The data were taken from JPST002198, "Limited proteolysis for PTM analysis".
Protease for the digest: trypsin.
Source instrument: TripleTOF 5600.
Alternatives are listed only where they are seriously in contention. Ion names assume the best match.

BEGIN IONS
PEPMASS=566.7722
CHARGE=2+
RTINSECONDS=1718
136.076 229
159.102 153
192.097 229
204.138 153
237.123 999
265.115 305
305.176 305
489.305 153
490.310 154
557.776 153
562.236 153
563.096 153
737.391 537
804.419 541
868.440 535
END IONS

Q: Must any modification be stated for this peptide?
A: Yes, this peptide has oxidation on M5.

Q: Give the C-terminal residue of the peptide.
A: Lysine [K].

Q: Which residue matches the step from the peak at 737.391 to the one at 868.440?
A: Observed 131.049, residue mass 131.040, matched to methionine (M).

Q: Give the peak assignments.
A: 204.138 y2, 305.176 y3, 489.305 y5, 737.391 y7, 868.440 y8, 265.115 b2, 237.123 a2, 557.776 precursor-H2O++, 136.076 Y immonium

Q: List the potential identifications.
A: TYMTM[Oxidation]ALTGK (confidence 98%)

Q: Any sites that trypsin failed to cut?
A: No.

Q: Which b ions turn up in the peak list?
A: b2.